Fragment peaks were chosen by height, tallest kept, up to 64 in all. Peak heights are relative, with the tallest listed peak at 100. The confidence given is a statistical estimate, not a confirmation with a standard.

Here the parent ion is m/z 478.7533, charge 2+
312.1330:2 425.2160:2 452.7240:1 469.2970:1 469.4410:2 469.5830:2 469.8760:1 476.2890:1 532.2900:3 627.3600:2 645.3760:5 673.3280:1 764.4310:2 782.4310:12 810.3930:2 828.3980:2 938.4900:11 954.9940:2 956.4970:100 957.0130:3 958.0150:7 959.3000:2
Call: SSHLFTHK (prob. 0.99)
Modifications: none
Share of listed intensity explained: 78%
Cleavages seen: 5 of 7
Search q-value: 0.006
Protein: Zinc finger protein 697 (ZNF697, Q5TEC3)
Taxon: Homo sapiens
Observed mass: 955.492 Da
Residues the ladder does not order: F5-T6
Peak labels: b3 at 312.13; b4 at 425.22; y4 at 532.29; y5-H2O at 627.36; y5 at 645.38; b6 at 673.33; y6-H2O at 764.43; y6 at 782.43; b7 at 810.39; precursor at 956.50

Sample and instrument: The material is from Homo sapiens. Islets lysed by bead beating in IGEPAL buffer; HLA-I complexes immunoprecipitated with W6/32 beads, peptides acid-eluted, 5 kDa filtered, C18 cleaned; nanoElute Aurora C18 60 min gradient on timsTOF SCP, DDA-PASEF. Conditions of this sample: material: pancreatic islets; clinical group: non-diabetic donor; treatment: none (untreated); extract: HLA class I-bound peptides (W6/32 immunoprecipitation). Protease treatment was omitted before the peptides were measured. MS used: timsTOF SCP.